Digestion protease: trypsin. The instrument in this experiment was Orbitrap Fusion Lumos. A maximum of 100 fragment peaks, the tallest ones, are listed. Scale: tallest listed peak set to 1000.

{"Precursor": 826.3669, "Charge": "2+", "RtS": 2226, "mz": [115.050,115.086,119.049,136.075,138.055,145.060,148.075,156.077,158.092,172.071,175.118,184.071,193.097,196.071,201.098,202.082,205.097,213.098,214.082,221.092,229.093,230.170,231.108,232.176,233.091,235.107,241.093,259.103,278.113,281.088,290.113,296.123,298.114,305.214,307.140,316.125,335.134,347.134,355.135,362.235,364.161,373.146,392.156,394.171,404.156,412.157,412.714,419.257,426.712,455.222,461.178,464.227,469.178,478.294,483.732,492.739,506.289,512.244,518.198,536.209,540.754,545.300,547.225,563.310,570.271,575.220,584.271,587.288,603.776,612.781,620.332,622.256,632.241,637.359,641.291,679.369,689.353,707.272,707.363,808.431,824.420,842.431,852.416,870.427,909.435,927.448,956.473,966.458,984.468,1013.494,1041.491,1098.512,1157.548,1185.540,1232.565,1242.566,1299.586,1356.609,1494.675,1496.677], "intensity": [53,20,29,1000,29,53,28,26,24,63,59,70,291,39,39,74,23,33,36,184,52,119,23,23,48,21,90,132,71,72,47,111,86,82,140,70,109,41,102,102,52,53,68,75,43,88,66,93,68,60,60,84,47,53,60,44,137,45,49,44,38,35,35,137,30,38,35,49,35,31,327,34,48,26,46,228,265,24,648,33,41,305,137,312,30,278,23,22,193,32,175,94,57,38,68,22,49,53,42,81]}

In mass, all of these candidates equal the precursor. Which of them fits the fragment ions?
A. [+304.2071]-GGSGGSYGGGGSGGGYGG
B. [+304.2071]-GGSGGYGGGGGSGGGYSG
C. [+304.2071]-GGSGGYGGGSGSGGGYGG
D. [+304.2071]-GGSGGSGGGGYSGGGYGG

Answer: A
The counts of b and y ions that match are 16 for A, 5 for B, 12 for C and 12 for D.

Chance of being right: 99%
Fragment annotation: 296.12 y3 | 362.24 b1 | 419.26 b2 | 506.29 b3 | 563.31 b4 | 620.33 b5 | 707.36 b6 | 870.43 b7 | 927.45 b8 | 984.47 b9 | 1041.49 b10 | 1098.51 b11 | 1185.54 b12 | 1242.57 b13 | 1299.59 b14 | 1356.61 b15 | 115.05 y2-H2O | 278.11 y3-H2O | 335.13 y4-H2O | 536.21 y7-H2O | 707.27 y10-H2O | 545.30 b4-H2O | 689.35 b6-H2O | 852.42 b7-H2O | 909.44 b8-H2O | 966.46 b9-H2O | 478.29 a3 | 679.37 a6 | 842.43 a7 | 956.47 a9 | 1013.49 a10 | 1157.55 a12 | 145.06 int GS | 172.07 int GGG | 184.07 int GSG-H2O | 193.10 int YG-CO | 202.08 int GSG | 221.09 int YG | 229.09 int GGGG | 259.10 int GSGG | 136.08 immonium Y | 305.21 tag ion